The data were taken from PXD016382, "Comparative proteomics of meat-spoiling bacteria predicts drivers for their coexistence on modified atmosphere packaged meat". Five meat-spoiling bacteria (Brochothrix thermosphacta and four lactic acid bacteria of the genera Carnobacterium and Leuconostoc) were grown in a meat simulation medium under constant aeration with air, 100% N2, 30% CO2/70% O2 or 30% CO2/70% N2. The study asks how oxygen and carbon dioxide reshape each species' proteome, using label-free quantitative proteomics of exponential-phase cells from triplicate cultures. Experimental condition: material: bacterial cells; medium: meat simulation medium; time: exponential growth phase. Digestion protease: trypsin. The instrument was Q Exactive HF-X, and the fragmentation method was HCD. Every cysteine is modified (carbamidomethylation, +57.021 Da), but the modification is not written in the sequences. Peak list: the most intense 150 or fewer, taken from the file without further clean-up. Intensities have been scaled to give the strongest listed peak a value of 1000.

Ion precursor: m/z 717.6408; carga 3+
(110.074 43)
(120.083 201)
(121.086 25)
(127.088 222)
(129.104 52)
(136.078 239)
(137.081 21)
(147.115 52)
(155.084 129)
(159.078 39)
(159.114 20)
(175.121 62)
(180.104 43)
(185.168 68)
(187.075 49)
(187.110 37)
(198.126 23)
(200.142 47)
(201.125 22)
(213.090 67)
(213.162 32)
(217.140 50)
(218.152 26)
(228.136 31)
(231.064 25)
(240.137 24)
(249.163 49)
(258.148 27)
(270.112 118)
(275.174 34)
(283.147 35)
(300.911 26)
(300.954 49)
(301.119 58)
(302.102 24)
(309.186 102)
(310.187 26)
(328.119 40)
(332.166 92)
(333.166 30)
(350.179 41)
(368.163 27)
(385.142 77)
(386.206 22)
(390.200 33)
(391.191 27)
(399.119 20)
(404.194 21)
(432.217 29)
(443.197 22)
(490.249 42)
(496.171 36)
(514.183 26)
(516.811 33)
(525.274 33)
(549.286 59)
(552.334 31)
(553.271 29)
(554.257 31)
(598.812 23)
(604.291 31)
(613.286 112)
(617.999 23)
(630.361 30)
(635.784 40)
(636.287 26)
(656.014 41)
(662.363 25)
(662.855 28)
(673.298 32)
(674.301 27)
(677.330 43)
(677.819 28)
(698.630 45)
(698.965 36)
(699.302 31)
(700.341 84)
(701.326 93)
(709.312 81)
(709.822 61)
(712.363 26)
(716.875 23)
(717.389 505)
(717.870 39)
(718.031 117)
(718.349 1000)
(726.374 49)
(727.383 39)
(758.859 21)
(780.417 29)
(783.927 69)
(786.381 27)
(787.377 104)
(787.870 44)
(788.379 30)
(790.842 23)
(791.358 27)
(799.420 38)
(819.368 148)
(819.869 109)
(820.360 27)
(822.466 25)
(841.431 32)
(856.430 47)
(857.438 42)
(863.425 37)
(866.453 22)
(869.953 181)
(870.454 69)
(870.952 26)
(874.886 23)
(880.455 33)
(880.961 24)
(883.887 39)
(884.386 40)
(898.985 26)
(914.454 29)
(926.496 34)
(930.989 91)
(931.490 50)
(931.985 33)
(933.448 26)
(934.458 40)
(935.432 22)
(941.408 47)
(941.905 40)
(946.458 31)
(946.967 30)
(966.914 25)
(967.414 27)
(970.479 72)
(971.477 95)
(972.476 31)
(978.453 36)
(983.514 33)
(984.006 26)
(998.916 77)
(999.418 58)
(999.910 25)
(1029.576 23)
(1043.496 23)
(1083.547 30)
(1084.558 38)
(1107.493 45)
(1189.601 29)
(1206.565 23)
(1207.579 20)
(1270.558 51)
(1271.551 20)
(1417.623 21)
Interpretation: GPDDEGYFYEDHISM[Oxidation]GFR [0.99]
Formula: C95H127N23O33S
Precursor mass error: +14.8 ppm
Backbone bonds with an ion: 14 of 17
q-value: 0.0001
Protein's organism: Brochothrix thermosphacta
Assignments: 136.078: Imm-Y; 127.088: a2; 120.083: Imm-F; 819.368: y13 2+; 155.084: b2; 270.112: b3; 613.286: y5; 819.869: y13 2+ 13C; 709.312: y11 2+; 998.916: y16 2+; 385.142: b4; 175.121: y1; 549.286: y5-CH4SO; 999.418: y16 2+ 13C; 1270.558: y10; 726.374: y6; 941.408: y15 2+; 1107.493: y9; 698.630: y17 3+; 110.074: Imm-H; 635.784: y10 2+; 884.386: y14 2+ 13C; 941.905: y15 2+ 13C; 328.119: internal PDD; 883.887: y14 2+; 727.383: y6 13C; 863.425: y7; 978.453: y8; 698.965: y17 3+ 13C; 496.171: b5-H2O; 554.257: y9 2+; 699.302: y17 3+ 13C2; 914.454: y8-CH4SO; 432.217: y7 2+; 967.414: y16-CH4SO 2+ 13C; 368.163: internal GYF; 636.287: y10 2+ 13C; 514.183: b5; 121.086: Imm-F 13C; 966.914: y16-CH4SO 2+; 302.102: internal DEG; 790.842: y12 2+; 1206.565: y10-CH4SO; 1043.496: y9-CH4SO; 874.886: y14-H2O 2+; 1417.623: y11; 758.859: y12-CH4SO 2+; 137.081: Imm-Y 13C; 1271.551: y10 13C; 1207.579: y10-CH4SO 13C
Probable co-eluting peptide: VSYINGVFYDQK/2 at m/z 716.87, with 147.115: y1; 187.110: b2; 275.174: y2; 390.200: y3; 553.271: y4; 700.341: y5; 856.430: y7; 970.479: y8